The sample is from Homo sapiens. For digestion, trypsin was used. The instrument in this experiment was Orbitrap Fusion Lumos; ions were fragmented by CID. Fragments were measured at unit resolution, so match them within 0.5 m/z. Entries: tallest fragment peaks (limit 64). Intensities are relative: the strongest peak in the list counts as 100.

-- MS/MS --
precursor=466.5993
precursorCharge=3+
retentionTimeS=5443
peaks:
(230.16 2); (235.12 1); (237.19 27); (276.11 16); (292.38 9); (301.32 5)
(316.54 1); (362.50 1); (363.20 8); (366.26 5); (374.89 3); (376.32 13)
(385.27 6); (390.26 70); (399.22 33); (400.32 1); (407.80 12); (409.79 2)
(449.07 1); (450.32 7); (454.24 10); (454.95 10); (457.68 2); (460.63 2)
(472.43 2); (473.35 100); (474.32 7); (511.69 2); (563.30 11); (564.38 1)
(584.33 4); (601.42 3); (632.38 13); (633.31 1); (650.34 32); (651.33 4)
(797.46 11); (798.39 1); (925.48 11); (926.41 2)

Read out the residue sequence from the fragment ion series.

The 3+ precursor at m/z 466.5993 corresponds to a neutral mass of 1396.776 Da.

Start at 19.018 (water plus a proton) and follow the y series from the C-terminus:
y1 376.32: +357.30 = K(+229.16)
y2 473.35: +97.03 = P
y3 601.42: +128.07 = Q
From the end of the y ladder to the whole peptide (MH+): 796.36 = residues not identified by this step

b ladder, read from the N-terminal end, beginning with a proton (1.007):
b ion 563.30: +562.29 = perhaps F + W, or M(+15.99) + W, after taking off the terminal +229.16 (order unknown)
b ion 650.34: +87.04 = S
b ion 797.46: +147.12 = F
b ion 925.48: +128.02 = Q
The whole peptide (MH+ - H2O) lies 454.29 above the last b ion, matching perhaps K(+229.16) + P (order unknown)

These steps get as far as (562.29 Da)SFQPK(+229.16), leaving the gaps open.

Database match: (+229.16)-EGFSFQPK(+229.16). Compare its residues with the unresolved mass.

(+229.16)-EGF weighs 562.295, for the gap of 562.29.
The peptide's calculated mass is 1396.776 Da.

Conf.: 99%
Interpreted peaks: y(2) at 473.35, b(5)-H2O++ at 390.26, b(5)++ at 399.22, b(4) at 650.34, y(2)++ at 237.19, y(1) at 376.32, b(4)-H2O at 632.38, b(3) at 563.30, b(6) at 925.48, b(5) at 797.46, b(6)-H2O++ at 454.24, y(2) isotope at 474.32, y(3)++ at 301.32, b(4) isotope at 651.33, y(3)-NH3 at 584.33, y(4)++ at 374.89, y(3) at 601.42, b(6) isotope at 926.41, b(5) isotope at 798.39, b(3) isotope at 564.38, b(4)-H2O isotope at 633.31